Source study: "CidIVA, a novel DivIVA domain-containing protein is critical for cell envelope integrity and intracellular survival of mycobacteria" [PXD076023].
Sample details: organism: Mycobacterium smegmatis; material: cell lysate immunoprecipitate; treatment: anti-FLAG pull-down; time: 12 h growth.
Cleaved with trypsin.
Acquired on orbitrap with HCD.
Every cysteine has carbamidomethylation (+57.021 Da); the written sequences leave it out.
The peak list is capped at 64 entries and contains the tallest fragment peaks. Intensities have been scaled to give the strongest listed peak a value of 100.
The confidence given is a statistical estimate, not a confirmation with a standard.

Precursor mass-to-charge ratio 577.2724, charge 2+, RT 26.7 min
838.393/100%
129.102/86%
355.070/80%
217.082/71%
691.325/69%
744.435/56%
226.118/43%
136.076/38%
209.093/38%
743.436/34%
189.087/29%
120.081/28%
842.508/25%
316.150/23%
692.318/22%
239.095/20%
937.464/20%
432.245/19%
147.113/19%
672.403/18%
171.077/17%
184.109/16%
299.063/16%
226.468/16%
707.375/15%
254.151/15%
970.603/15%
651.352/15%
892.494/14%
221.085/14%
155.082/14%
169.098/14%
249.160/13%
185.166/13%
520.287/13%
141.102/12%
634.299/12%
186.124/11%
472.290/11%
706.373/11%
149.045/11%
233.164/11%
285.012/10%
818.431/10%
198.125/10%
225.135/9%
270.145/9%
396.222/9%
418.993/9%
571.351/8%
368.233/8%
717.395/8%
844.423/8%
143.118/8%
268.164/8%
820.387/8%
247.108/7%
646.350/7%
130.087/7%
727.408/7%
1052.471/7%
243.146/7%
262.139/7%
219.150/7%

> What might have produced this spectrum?
TDVFGSDGLDK (99%)

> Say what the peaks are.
{"y8": 838.393, "y1-H2O": 129.102, "b2": 217.082, "y7": 691.325, "a2": 189.087, "F immonium": 120.081, "b3": 316.150, "y9": 937.464, "y4": 432.245, "y1": 147.113, "y6": 634.299, "y8-H2O": 820.387, "y1-NH3": 130.087, "y2": 262.139}

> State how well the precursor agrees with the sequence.
A theoretical m/z of 577.2722 puts the error at +0.3 ppm.

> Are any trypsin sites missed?
Missed cleavages: none.

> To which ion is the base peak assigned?
That's y8 at m/z 838.393, in other words the last 8 residues (FGSDGLDK), charge 1+.